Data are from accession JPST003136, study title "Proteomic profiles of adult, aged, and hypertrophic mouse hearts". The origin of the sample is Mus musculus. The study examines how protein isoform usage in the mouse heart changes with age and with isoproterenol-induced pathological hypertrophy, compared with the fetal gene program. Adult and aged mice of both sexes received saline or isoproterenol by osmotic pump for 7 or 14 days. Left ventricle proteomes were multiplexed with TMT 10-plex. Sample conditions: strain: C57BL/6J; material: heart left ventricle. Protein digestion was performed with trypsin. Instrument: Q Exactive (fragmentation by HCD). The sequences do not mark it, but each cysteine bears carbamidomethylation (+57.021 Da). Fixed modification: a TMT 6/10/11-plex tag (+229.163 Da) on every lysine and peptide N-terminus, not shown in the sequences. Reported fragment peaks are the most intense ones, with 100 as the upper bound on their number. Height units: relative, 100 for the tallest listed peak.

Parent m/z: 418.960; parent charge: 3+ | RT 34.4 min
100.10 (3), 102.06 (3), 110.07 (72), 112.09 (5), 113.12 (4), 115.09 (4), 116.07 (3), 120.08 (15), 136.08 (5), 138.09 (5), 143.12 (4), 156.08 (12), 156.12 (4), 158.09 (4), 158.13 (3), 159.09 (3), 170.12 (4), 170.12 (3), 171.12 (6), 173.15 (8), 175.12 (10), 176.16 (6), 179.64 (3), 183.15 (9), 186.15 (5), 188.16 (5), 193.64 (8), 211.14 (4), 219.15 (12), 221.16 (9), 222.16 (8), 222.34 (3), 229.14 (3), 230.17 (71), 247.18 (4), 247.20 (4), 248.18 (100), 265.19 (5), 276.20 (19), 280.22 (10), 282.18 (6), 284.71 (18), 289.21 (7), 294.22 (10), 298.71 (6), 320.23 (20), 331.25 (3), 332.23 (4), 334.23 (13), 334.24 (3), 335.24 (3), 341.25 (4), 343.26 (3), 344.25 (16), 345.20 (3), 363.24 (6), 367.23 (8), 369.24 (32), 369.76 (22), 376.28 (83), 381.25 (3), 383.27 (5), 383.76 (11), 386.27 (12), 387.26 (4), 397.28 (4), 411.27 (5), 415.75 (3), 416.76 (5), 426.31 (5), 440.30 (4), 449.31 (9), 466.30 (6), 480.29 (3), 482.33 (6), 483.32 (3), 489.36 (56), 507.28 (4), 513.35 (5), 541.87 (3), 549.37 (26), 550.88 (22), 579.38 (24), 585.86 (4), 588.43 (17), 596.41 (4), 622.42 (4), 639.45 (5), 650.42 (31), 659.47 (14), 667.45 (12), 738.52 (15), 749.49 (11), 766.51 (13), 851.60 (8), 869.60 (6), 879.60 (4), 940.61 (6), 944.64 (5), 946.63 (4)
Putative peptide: RPIAVIK
ID confidence: 98%
Mods: only the fixed ones
Elemental formula: C53[13C]8H109N13[15N]2O12
Calculated monoisotopic mass: 1253.8589 Da
Cleavages seen: 6 of 6
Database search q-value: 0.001
From protein: RNA-splicing ligase RtcB homolog (Rtcb, Q99LF4)
Organism: Mus musculus
Order taken from the database: none
Annotation: imm. R-NH3 = 112.09; b1^2 = 193.64; tag ion = 230.17; PIA internal = 282.18; b3^2 = 298.71; b4^2 = 334.23; y1 = 376.28; PIAV internal = 381.25; b5^2 = 383.76; b1 = 386.27; b6^2 = 440.30; b2-NH3 = 466.30; b2 = 483.32; y2 = 489.36; b3-NH3 = 579.38; y3 = 588.43; b3 = 596.41; a4 = 639.45; b4-NH3 = 650.42; y4 = 659.47; b4 = 667.45; a5 = 738.52; b5-NH3 = 749.49; b5 = 766.51; a6 = 851.60; y6 = 869.60; b6 = 879.60